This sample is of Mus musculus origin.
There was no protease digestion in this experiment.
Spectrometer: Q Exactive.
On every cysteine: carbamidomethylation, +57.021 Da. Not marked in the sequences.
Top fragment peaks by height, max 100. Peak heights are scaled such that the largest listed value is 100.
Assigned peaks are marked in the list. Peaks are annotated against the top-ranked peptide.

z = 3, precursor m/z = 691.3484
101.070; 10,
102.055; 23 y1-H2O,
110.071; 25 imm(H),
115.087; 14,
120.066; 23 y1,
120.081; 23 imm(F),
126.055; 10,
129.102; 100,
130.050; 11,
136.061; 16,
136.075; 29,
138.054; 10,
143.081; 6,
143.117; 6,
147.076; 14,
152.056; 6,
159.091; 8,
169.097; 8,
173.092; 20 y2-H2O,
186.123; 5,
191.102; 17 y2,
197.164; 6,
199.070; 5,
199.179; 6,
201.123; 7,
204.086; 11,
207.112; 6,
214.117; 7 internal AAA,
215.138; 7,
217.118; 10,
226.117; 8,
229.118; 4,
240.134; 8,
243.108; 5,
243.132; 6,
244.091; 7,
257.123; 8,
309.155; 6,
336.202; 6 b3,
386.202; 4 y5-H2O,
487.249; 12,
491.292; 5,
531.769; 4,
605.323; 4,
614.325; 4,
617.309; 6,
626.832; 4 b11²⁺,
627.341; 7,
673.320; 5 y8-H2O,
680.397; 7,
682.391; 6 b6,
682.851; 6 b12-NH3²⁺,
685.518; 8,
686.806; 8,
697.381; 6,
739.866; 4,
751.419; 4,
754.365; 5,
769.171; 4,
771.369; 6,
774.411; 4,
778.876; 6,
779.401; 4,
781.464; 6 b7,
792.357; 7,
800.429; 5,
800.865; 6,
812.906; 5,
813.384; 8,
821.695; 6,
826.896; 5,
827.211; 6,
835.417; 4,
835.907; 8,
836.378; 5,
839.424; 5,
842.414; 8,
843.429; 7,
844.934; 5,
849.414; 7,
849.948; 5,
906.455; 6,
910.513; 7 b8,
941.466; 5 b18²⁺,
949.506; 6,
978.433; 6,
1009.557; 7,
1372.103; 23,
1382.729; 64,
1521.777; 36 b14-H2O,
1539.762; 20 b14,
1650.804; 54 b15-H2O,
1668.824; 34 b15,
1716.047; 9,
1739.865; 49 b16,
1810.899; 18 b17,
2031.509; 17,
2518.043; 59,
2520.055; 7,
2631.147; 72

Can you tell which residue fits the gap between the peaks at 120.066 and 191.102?
Gap of 71.036 observed, consistent with residue mass 71.037 for alanine (A).

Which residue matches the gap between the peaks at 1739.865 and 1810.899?
A difference of 71.034 is observed; it matches alanine (A), residue mass 71.037.

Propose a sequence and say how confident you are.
{"VVHKAFVEVNEEGTEAAAAT": 0.99}

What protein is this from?
Serpin B6 (Serpinb6, Q60854), residues 317 to 336; the same sequence is also encoded elsewhere (other genes: 1).

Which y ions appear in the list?
y1 and y2.